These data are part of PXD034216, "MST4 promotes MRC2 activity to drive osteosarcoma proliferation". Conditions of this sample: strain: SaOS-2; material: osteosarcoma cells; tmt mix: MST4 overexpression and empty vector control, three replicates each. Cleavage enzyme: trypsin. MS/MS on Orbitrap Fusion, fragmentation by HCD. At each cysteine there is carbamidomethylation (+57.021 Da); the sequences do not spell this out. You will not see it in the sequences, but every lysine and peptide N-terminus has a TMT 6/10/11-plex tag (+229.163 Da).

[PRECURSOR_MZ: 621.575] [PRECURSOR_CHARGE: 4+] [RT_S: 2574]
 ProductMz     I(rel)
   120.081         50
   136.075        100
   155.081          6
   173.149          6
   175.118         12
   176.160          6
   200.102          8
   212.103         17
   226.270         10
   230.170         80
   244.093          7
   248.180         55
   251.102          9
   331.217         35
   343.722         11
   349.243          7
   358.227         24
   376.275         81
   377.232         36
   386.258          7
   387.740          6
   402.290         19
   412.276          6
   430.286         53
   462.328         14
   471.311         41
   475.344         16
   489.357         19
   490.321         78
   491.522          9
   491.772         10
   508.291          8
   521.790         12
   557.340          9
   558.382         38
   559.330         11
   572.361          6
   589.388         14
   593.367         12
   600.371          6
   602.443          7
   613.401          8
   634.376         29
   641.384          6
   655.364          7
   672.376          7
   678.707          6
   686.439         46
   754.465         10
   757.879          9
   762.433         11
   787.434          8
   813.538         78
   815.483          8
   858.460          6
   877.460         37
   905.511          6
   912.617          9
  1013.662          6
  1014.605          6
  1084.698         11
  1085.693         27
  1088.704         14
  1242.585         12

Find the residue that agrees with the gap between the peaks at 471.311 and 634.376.
Gap 163.065: tyrosine (Y), residue mass 163.063.

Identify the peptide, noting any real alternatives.
QLYQDYSDVQAQEPNVK 99%

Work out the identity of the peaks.
imm(Y) (136.08); y_1 (376.28); whole tag (230.17); y_4 (686.44); b_2 (471.31); b_5 (877.46); b_3 (634.38); b_1 (358.23); y_2 (475.34); y_3 (589.39); b_8 (1242.59); b_4 (762.43); y_4(2+) (343.72); y_5 (815.48); y_3-NH3 (572.36)